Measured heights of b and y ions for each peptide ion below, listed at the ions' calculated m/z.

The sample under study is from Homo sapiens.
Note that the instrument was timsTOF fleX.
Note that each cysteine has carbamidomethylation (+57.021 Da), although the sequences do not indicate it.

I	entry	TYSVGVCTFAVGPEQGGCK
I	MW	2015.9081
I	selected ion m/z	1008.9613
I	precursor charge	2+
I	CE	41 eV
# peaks
767.339   999 b7
832.362   149 y8
931.430   373 y9
1002.467   537 y10
1015.455   388 b9
1086.492   462 b10
$$$$

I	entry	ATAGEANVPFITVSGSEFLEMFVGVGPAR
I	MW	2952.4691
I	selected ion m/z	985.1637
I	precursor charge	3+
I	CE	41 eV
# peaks
802.457   571 y8
841.914   999 y16^2
933.497   159 y9
958.463   206 b10
998.514   793 y19^2
1062.540   634 y10
1071.547   444 b11
1262.649   793 y24^2
$$$$

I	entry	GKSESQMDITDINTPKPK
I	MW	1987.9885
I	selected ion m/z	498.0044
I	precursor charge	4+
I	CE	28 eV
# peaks
617.289   356 b6
748.329   542 b7
863.356   440 b8
912.515   999 y8
976.440   271 b9
1013.563   339 y9
$$$$